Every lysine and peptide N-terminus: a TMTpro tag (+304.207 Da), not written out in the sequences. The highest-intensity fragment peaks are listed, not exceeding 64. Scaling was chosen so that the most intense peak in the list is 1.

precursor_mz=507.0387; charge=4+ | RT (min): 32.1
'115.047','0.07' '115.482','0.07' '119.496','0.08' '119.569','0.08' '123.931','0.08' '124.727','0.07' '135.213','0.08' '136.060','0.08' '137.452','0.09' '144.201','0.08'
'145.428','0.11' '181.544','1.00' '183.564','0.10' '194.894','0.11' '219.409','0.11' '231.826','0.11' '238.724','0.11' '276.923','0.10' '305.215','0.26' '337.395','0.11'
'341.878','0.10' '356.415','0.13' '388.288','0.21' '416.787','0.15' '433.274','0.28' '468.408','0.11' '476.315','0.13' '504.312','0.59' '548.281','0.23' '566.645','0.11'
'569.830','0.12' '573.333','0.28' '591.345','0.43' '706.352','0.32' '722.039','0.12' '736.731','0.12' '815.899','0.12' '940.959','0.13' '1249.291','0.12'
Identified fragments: 548.281 -> y5; 706.352 -> y7; 569.830 -> y8^2; 433.274 -> b2; 504.312 -> b3; 591.345 -> b4; 573.333 -> b4-H2O; 476.315 -> a3; 305.215 -> intact tag
Possible peptides: {"GAASPAQKGTSNATR": "90%"}
PTMs: only the fixed ones
Explained intensity: 40%
Bond coverage: 6 of 14
Taxon: Mus musculus
Measured neutral mass: 2024.126 Da

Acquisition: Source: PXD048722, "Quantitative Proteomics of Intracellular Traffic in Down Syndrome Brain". The biological source of the sample is Mus musculus. Sample conditions: strain: Ts65Dn x B6C3F1 offspring; material: cerebral cortex synaptic fraction; extract: Triton-insoluble synaptic fraction. For digestion, trypsin was used. Recorded on Orbitrap Fusion.